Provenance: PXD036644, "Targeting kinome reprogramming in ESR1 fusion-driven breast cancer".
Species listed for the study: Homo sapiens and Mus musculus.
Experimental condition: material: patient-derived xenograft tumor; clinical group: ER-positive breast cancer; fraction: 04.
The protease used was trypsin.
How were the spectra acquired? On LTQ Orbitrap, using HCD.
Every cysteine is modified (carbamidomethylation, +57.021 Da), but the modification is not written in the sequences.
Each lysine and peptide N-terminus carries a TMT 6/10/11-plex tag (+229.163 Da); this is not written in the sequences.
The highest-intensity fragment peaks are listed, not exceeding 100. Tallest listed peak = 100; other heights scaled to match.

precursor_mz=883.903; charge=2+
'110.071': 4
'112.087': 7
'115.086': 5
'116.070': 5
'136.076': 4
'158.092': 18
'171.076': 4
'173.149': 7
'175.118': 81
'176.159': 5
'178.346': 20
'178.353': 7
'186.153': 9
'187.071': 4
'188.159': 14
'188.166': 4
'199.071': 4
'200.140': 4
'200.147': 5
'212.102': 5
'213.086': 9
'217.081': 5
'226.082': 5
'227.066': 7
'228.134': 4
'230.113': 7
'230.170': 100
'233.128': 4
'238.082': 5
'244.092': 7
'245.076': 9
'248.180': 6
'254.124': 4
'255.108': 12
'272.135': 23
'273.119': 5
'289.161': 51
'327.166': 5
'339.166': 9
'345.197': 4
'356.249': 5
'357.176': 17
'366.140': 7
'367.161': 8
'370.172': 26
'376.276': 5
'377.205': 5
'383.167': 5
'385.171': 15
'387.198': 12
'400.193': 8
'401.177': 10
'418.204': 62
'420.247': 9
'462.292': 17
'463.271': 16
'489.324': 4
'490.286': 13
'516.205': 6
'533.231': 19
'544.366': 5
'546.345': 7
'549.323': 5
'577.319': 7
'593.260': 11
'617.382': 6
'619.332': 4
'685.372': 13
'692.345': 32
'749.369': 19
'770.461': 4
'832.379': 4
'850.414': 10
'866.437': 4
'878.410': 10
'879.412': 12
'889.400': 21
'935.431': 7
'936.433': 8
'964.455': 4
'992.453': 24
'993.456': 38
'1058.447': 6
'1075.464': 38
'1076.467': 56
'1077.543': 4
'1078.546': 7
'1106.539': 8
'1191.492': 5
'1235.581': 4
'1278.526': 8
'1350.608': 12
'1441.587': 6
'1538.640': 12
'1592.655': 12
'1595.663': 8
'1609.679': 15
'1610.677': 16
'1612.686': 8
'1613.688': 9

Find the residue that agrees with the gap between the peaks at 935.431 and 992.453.
With a residue mass of 57.021, glycine (G) matches the gap of 57.022.

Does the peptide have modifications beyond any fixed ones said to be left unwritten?
Modifications to report: none.

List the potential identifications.
PYSDGEGGIEDENR (99%)

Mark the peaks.
R-NH3 immonium at 112.09; Y immonium at 136.08; y1-NH3 at 158.09; y1 at 175.12; int(GEG-H2O) at 226.08; int(GGI) at 228.13; cleaved tag at 230.17; int(GEG) at 244.09; y2-NH3 at 272.14; y2 at 289.16; int(EGGI) at 357.18; y3-H2O at 400.19; y3-NH3 at 401.18; y3 at 418.20; a2 at 462.29; b2 at 490.29; y4-NH3 at 516.21; y4 at 533.23; a3 at 549.32; b3 at 577.32; b4 at 692.35; b5 at 749.37; y7 at 832.38; a6 at 850.41; b6 at 878.41; y8 at 889.40; b7 at 935.43; b7 iso1 at 936.43; a8 at 964.46; b8 at 992.45; y10-NH3 at 1058.45; y10 at 1075.46

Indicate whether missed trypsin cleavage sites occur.
None were missed.

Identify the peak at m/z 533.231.
Identity of m/z 533.231: y4 - the last 4 residues (DENR), charge 1+.

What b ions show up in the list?
b2, b3, b4, b5, b6, b7 and b8.